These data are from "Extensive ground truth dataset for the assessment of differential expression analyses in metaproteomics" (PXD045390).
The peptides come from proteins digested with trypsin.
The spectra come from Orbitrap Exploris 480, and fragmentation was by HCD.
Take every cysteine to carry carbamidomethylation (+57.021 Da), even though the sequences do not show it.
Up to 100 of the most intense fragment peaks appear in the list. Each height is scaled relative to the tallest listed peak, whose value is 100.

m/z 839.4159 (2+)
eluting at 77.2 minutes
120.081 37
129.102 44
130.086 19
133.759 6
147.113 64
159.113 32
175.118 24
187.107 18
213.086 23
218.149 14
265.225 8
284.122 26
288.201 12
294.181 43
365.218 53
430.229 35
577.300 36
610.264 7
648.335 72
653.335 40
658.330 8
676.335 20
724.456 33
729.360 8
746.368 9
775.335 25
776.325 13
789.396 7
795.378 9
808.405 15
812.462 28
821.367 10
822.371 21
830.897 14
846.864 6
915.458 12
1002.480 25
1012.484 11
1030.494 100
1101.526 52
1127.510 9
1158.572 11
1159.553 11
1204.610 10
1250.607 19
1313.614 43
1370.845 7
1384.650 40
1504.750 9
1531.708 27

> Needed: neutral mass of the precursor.
Taking the proton mass 1.00728 off the m/z and then multiplying by 2 gives 1676.817 Da.

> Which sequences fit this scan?
SVADFRPAADAPDAFK (prob. 99%)

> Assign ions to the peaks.
147.11 -> y1 | 294.18 -> y2 | 365.22 -> y3 | 577.30 -> y5 | 648.34 -> y6 | 1002.48 -> y10 | 1158.57 -> y11 | 653.34 -> y12++ | 746.37 -> y14++ | 187.11 -> b2 | 676.34 -> b6 | 915.46 -> b9 | 1030.49 -> b10 | 1101.53 -> b11 | 1313.61 -> b13 | 1384.65 -> b14 | 1531.71 -> b15 | 129.10 -> y1-H2O | 130.09 -> y1-NH3 | 658.33 -> b6-H2O | 1012.48 -> b10-H2O | 159.11 -> a2 | 830.90 -> precursor-NH3++ | 213.09 -> int. PD | 284.12 -> int. DAP | 120.08 -> Imm-F

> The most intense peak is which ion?
m/z 1030.494 corresponds to b10, i.e. the first 10 residues (SVADFRPAAD), charge 1+.

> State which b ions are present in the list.
b2, b6, b9, b10, b11, b13, b14 and b15.